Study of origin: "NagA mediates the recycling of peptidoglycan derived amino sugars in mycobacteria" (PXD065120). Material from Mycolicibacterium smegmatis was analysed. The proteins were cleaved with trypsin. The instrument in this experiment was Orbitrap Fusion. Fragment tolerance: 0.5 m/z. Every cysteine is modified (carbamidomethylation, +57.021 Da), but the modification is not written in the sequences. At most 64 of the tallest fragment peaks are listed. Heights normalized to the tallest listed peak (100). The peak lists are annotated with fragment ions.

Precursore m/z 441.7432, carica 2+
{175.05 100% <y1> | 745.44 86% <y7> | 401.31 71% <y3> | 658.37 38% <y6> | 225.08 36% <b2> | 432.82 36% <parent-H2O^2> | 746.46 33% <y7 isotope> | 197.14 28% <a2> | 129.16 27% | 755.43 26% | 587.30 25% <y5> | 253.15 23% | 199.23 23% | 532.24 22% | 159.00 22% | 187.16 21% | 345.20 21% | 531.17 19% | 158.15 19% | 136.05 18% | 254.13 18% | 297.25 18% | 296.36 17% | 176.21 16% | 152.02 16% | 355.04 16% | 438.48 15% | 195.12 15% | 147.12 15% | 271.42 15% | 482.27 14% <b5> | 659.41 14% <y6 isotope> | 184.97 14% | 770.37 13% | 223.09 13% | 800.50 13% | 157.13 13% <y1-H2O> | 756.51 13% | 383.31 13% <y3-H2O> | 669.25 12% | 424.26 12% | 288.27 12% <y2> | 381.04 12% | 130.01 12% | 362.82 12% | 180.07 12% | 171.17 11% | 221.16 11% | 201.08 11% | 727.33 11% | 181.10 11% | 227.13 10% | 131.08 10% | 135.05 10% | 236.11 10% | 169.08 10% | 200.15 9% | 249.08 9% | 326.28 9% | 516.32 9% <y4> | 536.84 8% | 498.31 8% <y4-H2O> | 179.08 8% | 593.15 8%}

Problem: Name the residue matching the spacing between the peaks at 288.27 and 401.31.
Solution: Between the peaks lies a gap of 113.04, matching leucine or isoleucine (L/I), for which the residue mass is 113.08.

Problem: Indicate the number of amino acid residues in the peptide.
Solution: Its length is 8 residues.

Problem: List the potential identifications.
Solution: HSAADLLR
Probability: 99%